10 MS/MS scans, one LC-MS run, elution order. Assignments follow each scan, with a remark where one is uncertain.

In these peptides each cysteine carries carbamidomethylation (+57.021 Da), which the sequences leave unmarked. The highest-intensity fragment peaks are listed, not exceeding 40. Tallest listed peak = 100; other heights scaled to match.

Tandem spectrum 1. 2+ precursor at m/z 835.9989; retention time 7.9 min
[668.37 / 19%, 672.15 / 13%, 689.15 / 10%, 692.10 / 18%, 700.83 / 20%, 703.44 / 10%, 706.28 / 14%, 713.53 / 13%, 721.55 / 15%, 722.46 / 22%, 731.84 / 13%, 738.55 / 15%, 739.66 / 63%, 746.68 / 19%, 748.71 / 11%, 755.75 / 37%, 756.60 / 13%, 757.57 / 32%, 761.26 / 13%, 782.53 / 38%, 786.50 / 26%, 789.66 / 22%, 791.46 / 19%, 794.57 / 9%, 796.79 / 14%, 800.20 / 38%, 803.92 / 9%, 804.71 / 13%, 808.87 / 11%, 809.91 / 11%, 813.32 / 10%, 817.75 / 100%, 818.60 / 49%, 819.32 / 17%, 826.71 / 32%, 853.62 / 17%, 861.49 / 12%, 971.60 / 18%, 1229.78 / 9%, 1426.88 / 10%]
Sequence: unassigned

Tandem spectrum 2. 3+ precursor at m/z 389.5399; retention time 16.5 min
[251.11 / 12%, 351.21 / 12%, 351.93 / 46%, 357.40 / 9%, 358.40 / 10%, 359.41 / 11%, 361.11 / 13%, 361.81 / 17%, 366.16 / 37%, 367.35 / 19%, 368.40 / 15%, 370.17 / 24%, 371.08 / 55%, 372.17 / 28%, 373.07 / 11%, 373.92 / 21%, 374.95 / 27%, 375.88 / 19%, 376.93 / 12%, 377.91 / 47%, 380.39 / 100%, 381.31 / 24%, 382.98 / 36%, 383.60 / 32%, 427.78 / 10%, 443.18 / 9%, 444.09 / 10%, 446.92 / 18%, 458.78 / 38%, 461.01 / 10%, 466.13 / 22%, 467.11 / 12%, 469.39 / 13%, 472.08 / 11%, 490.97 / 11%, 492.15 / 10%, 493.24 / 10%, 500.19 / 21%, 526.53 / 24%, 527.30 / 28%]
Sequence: unidentified

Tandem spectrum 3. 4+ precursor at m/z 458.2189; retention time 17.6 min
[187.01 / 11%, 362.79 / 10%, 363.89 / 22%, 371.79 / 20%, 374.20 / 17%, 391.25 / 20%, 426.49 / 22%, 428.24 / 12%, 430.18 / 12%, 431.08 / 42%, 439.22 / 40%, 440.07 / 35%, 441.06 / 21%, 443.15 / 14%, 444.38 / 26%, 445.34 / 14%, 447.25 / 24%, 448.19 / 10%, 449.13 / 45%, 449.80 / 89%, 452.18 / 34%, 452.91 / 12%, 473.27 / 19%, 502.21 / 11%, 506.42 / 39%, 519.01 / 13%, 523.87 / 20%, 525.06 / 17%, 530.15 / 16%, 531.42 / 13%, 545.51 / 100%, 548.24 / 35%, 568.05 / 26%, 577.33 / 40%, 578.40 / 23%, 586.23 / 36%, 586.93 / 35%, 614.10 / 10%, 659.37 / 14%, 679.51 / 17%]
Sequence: unidentified

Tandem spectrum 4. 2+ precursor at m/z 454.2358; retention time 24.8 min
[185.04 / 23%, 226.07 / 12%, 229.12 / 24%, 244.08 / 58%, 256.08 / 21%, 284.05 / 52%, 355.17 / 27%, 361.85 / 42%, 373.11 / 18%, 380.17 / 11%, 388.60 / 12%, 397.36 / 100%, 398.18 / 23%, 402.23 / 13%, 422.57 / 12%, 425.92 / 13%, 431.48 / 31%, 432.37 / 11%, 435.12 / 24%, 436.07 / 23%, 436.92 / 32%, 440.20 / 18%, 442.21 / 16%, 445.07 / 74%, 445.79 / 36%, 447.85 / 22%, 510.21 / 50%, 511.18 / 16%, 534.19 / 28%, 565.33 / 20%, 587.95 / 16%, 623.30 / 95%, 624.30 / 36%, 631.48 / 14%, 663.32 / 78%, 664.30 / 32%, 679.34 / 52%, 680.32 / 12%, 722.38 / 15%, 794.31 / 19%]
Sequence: unassigned

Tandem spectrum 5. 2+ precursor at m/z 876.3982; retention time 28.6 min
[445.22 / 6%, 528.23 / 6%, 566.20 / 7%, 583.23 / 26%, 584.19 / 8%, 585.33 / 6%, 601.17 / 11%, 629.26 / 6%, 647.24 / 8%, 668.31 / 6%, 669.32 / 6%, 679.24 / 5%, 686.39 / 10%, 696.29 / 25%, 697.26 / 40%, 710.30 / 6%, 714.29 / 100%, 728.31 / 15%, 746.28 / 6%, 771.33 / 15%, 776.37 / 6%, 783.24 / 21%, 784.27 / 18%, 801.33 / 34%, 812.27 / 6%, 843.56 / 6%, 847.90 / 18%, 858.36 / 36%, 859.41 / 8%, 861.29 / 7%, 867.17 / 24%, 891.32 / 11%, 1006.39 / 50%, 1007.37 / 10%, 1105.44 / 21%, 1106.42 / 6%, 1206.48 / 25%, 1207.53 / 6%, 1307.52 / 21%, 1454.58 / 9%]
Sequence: PAEFTTVDDEDATVNK
Chance of being right: 0.90
Other candidates: nothing close
Mods: none
Calculated mass: 1750.7897 Da
Mass error: -4.5 ppm
Matched peaks: b(4) at 445.22; b(5)-H2O at 528.23; b(6) or y(6) at 647.24; b(7)-H2O at 728.31; b(7) at 746.28; y(7) at 776.37; y(14)-H2O^2 at 783.24; b(8) at 861.29; p-H2O^2 at 867.17; y(8) at 891.32; y(9) at 1006.39; y(9) M+1 at 1007.37; y(10) or b(10) at 1105.44; y(11) at 1206.48; y(11) M+1 at 1207.53; y(12) at 1307.52; y(13) at 1454.58

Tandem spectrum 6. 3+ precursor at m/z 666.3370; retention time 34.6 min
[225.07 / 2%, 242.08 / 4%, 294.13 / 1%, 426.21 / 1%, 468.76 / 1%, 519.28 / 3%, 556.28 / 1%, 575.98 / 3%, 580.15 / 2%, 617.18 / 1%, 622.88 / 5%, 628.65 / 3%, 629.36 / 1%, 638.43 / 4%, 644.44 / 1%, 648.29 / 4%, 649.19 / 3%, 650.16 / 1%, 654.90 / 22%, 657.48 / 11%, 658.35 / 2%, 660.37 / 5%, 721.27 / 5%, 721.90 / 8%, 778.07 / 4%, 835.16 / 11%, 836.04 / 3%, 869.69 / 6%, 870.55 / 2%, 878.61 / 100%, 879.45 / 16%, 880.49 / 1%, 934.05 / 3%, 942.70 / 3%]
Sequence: LQSNIQYITRFCNPSR
Chance of being right: 0.98
Other candidates: nothing close
Mods: only the fixed ones
Calculated mass: 1995.9949 Da
Mass error: -2.9 ppm
Matched peaks: b(2) at 242.08; y(9)^2 at 575.98; y(10)-H2O^2 at 648.29; y(10)^2 at 657.48; p-H2O^3 at 660.37; y(11)^2 at 721.27; y(12)^2 at 778.07; y(13)^2 at 835.16; y(14)^2 at 878.61

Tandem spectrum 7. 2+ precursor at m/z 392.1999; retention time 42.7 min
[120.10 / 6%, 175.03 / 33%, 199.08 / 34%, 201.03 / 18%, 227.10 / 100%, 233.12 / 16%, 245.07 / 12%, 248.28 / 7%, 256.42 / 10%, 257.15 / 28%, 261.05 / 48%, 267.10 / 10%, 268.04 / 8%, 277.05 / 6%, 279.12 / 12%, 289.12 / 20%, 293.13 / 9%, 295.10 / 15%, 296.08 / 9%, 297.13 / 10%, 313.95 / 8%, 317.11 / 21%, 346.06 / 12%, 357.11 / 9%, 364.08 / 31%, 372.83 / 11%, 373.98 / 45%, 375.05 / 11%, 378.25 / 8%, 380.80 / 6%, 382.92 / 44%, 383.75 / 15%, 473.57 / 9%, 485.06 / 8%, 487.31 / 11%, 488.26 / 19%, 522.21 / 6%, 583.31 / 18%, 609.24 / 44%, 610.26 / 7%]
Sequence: none found

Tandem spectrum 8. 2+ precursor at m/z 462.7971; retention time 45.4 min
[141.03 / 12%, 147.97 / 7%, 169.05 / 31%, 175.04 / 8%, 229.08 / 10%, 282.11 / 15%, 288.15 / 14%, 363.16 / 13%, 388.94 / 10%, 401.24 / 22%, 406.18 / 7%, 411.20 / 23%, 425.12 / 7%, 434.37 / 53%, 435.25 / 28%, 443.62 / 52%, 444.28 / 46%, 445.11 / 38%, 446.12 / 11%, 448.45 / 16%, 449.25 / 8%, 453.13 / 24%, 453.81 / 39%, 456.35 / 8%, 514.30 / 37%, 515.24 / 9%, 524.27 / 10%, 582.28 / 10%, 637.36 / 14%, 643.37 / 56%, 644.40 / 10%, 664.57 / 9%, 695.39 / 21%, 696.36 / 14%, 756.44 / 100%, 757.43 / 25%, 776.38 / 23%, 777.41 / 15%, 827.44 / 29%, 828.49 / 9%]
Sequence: no peptide assigned

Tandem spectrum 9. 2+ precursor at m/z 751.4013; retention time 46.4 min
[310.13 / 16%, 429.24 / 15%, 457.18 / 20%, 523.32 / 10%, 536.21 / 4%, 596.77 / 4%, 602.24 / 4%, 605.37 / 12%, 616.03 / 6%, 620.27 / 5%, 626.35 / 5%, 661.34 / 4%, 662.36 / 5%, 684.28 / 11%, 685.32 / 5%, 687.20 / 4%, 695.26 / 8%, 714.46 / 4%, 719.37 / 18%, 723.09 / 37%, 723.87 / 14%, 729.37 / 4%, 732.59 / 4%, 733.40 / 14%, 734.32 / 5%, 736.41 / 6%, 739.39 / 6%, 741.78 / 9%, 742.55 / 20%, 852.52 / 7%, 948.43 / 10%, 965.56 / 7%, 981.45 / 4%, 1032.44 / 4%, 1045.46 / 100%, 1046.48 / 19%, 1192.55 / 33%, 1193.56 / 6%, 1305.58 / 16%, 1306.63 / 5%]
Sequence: none found

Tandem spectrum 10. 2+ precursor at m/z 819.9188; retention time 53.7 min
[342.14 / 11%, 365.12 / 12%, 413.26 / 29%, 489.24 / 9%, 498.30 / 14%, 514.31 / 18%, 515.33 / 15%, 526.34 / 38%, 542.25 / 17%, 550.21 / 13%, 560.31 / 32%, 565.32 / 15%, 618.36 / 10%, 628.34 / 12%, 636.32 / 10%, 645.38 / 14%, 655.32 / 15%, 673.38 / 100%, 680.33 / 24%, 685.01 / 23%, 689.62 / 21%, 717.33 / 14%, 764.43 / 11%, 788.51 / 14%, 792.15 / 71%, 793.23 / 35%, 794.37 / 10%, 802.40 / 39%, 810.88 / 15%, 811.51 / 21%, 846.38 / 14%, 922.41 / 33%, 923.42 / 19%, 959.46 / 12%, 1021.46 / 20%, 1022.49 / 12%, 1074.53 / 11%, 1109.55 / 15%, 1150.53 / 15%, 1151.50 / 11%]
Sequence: none found

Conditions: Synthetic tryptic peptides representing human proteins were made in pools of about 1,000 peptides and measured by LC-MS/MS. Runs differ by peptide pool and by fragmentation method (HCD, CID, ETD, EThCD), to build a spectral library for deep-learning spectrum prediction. Recorded with CID fragmentation (instrument: Orbitrap Fusion ETD). Fragments were measured at unit resolution, so match them within 0.5 m/z. Origin: chemical peptide synthesis.